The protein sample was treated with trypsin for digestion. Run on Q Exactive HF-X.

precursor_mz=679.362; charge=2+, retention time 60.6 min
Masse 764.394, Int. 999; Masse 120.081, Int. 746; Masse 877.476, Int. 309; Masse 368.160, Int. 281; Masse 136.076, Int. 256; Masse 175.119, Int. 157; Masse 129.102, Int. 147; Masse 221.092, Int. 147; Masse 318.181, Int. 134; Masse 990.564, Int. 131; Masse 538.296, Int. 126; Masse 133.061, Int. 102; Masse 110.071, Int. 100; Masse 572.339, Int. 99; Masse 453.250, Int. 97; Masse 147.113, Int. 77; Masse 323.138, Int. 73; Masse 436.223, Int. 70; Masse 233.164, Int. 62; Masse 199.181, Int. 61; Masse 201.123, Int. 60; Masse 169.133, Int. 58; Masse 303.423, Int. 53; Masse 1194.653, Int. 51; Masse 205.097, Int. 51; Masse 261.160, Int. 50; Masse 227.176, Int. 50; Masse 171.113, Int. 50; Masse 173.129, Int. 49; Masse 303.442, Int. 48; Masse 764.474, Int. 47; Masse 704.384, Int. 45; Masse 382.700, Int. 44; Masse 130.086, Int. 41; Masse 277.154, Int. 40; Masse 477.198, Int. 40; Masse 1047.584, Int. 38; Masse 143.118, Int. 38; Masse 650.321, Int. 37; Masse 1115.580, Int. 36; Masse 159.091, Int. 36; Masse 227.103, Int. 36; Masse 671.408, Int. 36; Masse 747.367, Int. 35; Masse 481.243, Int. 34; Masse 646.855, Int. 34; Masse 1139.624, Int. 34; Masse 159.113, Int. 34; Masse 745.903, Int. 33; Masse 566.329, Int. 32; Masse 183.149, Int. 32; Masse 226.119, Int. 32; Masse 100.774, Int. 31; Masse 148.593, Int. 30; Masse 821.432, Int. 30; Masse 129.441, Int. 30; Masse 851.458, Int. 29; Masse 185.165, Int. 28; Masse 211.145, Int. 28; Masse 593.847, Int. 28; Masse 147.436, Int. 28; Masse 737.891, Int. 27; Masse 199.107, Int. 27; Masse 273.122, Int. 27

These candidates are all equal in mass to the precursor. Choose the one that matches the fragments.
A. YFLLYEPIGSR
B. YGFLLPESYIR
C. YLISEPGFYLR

(B)

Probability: 0.99
Ion assignments: 120.08 Imm-F, 136.08 Imm-Y, 175.12 y_1, 183.15 int. LP-CO, 199.11 int. PE-CO, 199.18 int. LL-CO, 205.10 int. GF, 211.15 int. LP, 221.09 b_2, 227.10 int. PE, 227.18 int. LL, 233.16 int. FL-CO, 261.16 int. FL, 277.15 int. YI, 318.18 int. GFL, 368.16 b_3, 382.70 y_6 2+, 453.25 a_4, 477.20 int. PESY, 481.24 b_4, 538.30 y_4, 747.37 y_6-NH3, 764.39 y_6, 877.48 y_7, 990.56 y_8, 1194.65 y_10